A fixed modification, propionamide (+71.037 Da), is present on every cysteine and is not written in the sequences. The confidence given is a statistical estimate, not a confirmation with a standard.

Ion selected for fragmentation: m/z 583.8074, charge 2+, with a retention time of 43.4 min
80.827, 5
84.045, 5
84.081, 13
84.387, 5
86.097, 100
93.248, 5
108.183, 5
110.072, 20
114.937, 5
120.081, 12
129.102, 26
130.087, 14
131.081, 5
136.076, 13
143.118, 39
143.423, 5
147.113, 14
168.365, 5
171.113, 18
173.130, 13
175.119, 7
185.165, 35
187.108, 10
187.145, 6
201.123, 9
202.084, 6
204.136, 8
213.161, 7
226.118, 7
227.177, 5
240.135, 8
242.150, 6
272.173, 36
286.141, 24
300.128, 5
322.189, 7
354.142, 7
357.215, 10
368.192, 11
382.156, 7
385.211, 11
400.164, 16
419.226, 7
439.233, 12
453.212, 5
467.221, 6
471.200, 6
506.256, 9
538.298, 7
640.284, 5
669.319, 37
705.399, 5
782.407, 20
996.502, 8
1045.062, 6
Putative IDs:
1. GIDVLYSGSQK - 0.99
Modified residues: none | Molecular formula: C51H83N13O18 | Calculated mass: 1165.5979 Da | Precursor mass error: +2.0 ppm | Explained intensity: 58% | Source protein: Alanine--glyoxylate aminotransferase (AGXT, A7MBF1) | Protein positions: 221-231 | Protein's organism: Bos taurus | Neutral mass: 1165.600 Da | Peptide ends: one end was not made by the enzyme
Interpreted peaks: 86.097 imm(L/I); 143.118 a2; 669.319 y6; 185.165 int VL-28; 129.102 y1-18; 286.141 b3; 782.407 y7; 171.113 b2; 147.113 y1; 130.087 y1-17; 136.076 imm(Y); 84.081 imm(K-17); 385.211 b4; 357.215 a4; 506.256 y5; 996.502 y9; 419.226 y4; 213.161 int VL; 84.045 imm(Q-17)

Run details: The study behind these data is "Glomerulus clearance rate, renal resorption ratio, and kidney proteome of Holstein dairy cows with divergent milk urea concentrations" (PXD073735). The sample material stems from Bos taurus. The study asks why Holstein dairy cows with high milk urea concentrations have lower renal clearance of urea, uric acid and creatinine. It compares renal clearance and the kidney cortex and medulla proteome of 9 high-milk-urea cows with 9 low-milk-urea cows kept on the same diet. Conditions of this sample: strain: German Holstein; material: kidney cortex and medulla; medium: total mixed ration, 15% crude protein. The digest was prepared with trypsin. MS/MS acquired on Q Exactive HF.